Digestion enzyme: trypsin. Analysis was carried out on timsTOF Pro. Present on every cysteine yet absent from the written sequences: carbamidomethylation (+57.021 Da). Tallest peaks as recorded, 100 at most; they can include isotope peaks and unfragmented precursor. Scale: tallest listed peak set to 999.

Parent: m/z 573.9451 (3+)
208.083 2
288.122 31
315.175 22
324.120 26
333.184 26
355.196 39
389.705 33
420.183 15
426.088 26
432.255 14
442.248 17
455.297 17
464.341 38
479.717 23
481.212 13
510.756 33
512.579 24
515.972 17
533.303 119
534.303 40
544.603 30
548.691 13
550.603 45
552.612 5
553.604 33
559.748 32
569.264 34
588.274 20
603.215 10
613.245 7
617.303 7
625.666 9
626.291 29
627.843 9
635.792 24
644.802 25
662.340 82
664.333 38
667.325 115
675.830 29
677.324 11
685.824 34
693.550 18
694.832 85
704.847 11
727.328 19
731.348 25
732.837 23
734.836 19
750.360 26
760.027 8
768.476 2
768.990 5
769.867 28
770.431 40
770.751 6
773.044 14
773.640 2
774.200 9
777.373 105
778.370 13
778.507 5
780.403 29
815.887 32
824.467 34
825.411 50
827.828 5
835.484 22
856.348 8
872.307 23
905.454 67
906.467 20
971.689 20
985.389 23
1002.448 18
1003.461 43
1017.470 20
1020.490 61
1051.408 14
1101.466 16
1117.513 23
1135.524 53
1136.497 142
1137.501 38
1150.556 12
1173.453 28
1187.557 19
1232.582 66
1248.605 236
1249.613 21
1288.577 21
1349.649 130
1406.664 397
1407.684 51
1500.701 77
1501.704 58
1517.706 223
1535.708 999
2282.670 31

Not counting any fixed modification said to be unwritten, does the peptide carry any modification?
Modifications to report: none.

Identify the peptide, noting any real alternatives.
{"AIEGTLDDKDETVASR": "very strong"}

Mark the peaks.
- 315.175: y3-H2O
- 333.184: y3
- 432.255: y4
- 510.756: y9++
- 512.579: y14+++
- 533.303: y5
- 534.303: y5 isotope
- 559.748: y10-NH3++
- 635.792: b12-H2O++
- 644.802: b12++
- 662.340: y6
- 685.824: b13-NH3++
- 694.832: y13-H2O++
- 777.373: y7
- 778.370: y7 isotope
- 815.887: y15-H2O++
- 905.454: y8
- 1003.461: y9-NH3
- 1020.490: y9
- 1117.513: y10-H2O
- 1135.524: y10
- 1187.557: b11
- 1248.605: y11
- 1249.613: y11 isotope
- 1288.577: b12
- 1349.649: y12
- 1406.664: y13
- 1517.706: y14-H2O
- 1535.708: y14